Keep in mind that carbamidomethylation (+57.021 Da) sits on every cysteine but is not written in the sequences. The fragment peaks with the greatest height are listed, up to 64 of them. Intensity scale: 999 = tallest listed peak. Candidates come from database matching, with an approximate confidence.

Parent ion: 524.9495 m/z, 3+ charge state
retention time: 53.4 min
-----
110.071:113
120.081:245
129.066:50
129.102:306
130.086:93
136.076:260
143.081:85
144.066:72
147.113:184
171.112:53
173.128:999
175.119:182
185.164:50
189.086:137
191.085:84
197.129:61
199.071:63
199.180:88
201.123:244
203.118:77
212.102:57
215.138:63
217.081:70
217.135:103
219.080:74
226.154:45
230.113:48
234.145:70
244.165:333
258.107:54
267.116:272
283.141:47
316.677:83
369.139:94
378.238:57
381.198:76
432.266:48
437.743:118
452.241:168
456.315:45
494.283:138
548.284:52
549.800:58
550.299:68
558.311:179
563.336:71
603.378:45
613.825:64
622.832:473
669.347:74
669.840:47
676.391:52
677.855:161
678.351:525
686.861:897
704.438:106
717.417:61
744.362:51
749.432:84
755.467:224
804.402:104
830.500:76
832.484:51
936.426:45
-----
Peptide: SLQEQLLEAETRR
Estimated confidence: 99%
Modified residues: none
Molecular formula: C65H113N21O24
Calculated monoisotopic mass: 1571.8267 Da
Explained intensity: 49%
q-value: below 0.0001
Taxon: Nasonia vitripennis
Observed mass: 1571.827 Da
Residues the ladder does not order: S1-L2, A9-E10, T11-R12
Explained peaks: 173.128 is a_2; 175.119 is y_1; 201.123 is b_2; 230.113 is internal QE-28; 258.107 is internal QE; 316.677 is y_5^2; 381.198 is y_6^2; 432.266 is y_3; 437.743 is y_7^2; 494.283 is y_8^2; 549.800 is y_9-17^2; 550.299 is y_9-17^2 13C; 558.311 is y_9^2; 613.825 is y_10-18^2; 622.832 is y_10^2; 677.855 is y_11-18^2; 678.351 is y_11-17^2; 686.861 is y_11^2; 744.362 is y_6-17

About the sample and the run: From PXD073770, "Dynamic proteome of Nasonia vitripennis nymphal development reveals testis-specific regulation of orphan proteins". The sample originates from Nasonia vitripennis. Protease for the digest: trypsin. The data come from Q Exactive HF.